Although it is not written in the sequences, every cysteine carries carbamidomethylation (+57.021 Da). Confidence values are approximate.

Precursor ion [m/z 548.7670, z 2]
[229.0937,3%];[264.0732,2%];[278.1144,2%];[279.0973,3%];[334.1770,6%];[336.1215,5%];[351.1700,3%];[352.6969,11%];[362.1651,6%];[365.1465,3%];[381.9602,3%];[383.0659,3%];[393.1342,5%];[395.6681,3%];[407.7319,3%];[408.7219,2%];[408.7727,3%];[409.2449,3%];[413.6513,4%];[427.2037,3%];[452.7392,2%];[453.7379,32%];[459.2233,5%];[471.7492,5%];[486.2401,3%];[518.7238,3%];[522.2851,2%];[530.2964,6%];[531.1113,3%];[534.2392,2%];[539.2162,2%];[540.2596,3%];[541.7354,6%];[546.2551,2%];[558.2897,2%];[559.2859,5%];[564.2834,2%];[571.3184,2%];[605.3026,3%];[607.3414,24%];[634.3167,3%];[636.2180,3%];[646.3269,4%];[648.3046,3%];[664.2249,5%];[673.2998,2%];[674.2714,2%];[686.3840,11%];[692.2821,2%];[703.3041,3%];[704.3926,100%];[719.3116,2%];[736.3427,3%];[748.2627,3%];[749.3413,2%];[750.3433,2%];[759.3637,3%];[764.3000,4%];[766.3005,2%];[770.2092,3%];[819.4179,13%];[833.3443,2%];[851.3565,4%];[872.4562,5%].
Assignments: 409.2449 = y(3) +YVK, 607.3414 = y(5) +PT, 704.3926 = y(6) +P, 352.6969 = y(6)++, 819.4179 = y(7) +D, 278.1144 = b(3) +GGY, 393.1342 = b(4) +D, 851.3565 = b(8), 686.3840 = y(6)-H2O, 833.3443 = b(8)-H2O, 540.2596 = precursor-NH3++, 279.0973 = internal YD, 459.2233 = internal PPTY, 558.2897 = internal PPTYV
Peptide matches: {"GGYDPPTYVK": "secure, 99%"}
Calculated monoisotopic mass: 1095.5237 Da | Mass error: -3.9 ppm | Intensity explained: 50% | Protein: hyaluronoglucosaminidase (CEMIP, A0A3Q1NM28) | Position in protein: 639-648

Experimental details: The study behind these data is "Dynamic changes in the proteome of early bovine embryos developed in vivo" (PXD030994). Organism: Bos taurus. Recorded for this sample: strain: Holstein (donor dams); material: pooled embryos; setting: developed in vivo; time: 8-12 cell stage. The digestion used trypsin. Tandem mass spectra were obtained on timsTOF Pro.